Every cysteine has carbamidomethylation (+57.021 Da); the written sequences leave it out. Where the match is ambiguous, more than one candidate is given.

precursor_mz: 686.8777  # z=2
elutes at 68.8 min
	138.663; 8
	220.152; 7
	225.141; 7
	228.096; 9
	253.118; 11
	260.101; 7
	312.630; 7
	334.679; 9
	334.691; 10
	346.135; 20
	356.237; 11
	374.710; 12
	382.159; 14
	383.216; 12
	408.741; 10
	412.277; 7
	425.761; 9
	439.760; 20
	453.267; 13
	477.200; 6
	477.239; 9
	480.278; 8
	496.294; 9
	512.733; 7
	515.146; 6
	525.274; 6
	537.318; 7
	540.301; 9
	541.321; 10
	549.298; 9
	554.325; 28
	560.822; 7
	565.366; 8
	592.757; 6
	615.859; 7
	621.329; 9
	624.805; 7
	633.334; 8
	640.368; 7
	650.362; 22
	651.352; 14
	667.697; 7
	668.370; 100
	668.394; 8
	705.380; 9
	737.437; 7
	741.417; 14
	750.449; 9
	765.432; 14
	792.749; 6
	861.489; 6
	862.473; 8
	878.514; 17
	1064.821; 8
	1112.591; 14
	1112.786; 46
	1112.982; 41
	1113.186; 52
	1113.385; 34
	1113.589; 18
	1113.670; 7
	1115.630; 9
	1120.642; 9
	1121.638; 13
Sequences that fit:
1. QLLQANPILESF, probability 99%
Modified residues: none; Formula: C63H101N15O19; Monoisotopic mass: 1371.7398 Da; Share of listed intensity explained: 34%; Protein: Myosin-10 (MYH10, P35580); Position in protein: 217-228; Species: Homo sapiens; Observed mass: 1371.741 Da; Residues the ladder does not order: Q1-A5, S11-F12
Fragment ions: 253.118 is y2, 382.159 is y3, 453.267 is PILE internal, 477.239 is y4-H2O, 540.301 is PILES internal, 554.325 is b5, 650.362 is b6-H2O, 651.352 is b6-NH3, 668.370 is b6, 705.380 is y6, 765.432 is b7, 861.489 is b8-NH3, 878.514 is b8, 1113.589 is y10-H2O, 1120.642 is b10

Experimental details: Taxonomy: Homo sapiens. Sample details: strain: FreeStyle 293-F; material: cells; treatment: glucagon (1-29); dose: 1 µM; time: 10 min. Digestion protease: trypsin.